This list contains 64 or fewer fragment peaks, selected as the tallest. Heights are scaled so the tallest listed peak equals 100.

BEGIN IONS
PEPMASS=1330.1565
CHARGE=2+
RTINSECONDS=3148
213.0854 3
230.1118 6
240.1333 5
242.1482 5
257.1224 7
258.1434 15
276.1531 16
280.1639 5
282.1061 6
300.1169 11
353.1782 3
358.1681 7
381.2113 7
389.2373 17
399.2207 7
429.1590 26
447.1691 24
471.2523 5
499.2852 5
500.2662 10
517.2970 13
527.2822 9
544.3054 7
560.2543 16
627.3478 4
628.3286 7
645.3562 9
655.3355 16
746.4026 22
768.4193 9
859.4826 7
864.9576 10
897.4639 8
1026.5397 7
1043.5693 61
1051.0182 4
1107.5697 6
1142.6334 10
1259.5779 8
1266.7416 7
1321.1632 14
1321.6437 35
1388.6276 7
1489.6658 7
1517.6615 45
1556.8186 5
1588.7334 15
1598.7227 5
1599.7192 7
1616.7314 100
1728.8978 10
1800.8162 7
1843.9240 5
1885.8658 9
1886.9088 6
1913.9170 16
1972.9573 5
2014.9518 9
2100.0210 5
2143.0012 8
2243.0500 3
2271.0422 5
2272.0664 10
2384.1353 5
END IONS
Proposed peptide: [Acetyl]-STSEIQQDTAREEVPSLTQQIEK - 99%
Chemical formula: C110H183N31O45 | Calculated monoisotopic mass: 2658.2984 Da | Error: +0.0 ppm | Intensity explained: 87% | Bond coverage: 15 of 22 | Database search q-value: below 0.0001 | From protein: G protein beta subunit (PHATRDRAFT_21897, B7G4U5) | Neutral mass: 2658.298 Da | Residues whose order the peaks leave open: S1-E4, T9-A10, P15-S16, E22-K23
Fragment annotation:
276.15: y_2
389.24: y_3
517.30: y_4
645.36: y_5
746.40: y_6
859.48: y_7
1043.57: y_9
1142.63: y_10
1556.82: y_13
1728.90: y_15
864.96: y_15++
1843.92: y_16
2100.02: y_18
447.17: b_4
560.25: b_5
1259.58: b_11
1388.63: b_12
1517.66: b_13
1616.73: b_14
1800.82: b_16
1913.92: b_17
2014.95: b_18
2143.00: b_19
2271.04: b_20
2384.14: b_21
258.14: y_2-H2O
499.29: y_4-H2O
500.27: y_4-NH3
627.35: y_5-H2O
628.33: y_5-NH3
1026.54: y_9-NH3
213.09: b_2-H2O
300.12: b_3-H2O
429.16: b_4-H2O
1598.72: b_14-H2O
1599.72: b_14-NH3
1489.67: a_13
1588.73: a_14
1321.16: prec-H2O++
1321.64: prec-NH3++
230.11: internal-TQ
242.15: internal-IQ
257.12: internal-QQ
358.17: internal-TQQ
399.22: internal-PSLT
471.25: internal-LTQQ
527.28: internal-PSLTQ
655.34: internal-PSLTQQ

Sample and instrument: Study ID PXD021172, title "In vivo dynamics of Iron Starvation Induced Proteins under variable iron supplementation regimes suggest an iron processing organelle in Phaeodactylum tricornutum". The biological source of the sample is Phaeodactylum tricornutum. Conditions of this sample: material: cells. The peptides come from proteins digested with trypsin. For these measurements the instrument was Q Exactive Plus.